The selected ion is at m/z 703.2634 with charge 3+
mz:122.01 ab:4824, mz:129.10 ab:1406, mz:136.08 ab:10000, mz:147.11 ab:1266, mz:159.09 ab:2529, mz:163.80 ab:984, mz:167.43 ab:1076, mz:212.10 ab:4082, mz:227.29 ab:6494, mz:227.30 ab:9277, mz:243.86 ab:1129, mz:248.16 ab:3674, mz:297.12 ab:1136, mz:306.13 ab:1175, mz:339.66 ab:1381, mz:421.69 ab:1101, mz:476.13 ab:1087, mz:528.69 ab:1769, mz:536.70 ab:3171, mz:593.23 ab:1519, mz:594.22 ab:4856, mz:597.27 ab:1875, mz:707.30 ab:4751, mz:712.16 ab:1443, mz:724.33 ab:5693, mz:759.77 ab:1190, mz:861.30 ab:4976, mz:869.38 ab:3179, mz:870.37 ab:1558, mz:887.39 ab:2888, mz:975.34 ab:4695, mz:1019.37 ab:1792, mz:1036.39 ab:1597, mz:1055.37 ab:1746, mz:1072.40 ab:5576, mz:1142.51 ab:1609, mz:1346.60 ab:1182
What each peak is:
147.11  y(1)+
248.16  y(2)+
597.27  y(5)+
861.30  y(7)+
975.34  y(8)+
1072.40  y(9)+
536.70  y(9)++
306.13  b(5)++
724.33  b(6)+
887.39  b(7)+
1036.39  b(8)+
129.10  y(1)-H2O+
1055.37  y(9)-NH3+
593.23  b(5)-H2O+
594.22  b(5)-NH3+
297.12  b(5)-H2O++
707.30  b(6)-NH3+
869.38  b(7)-H2O+
870.37  b(7)-NH3+
1019.37  b(8)-NH3+
212.10  int. PN
476.13  int. PNC(+45.99)D
712.16  int. PNC(+45.99)DSC(+45.99)
136.08  immonium Y
Possible identities:
1) QETHDLYC(+45.99)PNC(+45.99)DSC(+45.99)ITK 99%
Chemical formula: C83H130N22O30S6; Mass error: +1.7 ppm; Matched intensity: 69%; Backbone bonds with an ion: 9 of 16; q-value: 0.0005; Order not fixed by the main ion series: Q1-D5, C11-D12, S13-I15

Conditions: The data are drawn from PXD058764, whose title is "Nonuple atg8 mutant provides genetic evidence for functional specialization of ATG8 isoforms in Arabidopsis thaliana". Sample source (organism): Arabidopsis thaliana. Protease: trypsin. Fragmentation by HCD; spectra measured on Orbitrap Exploris 480.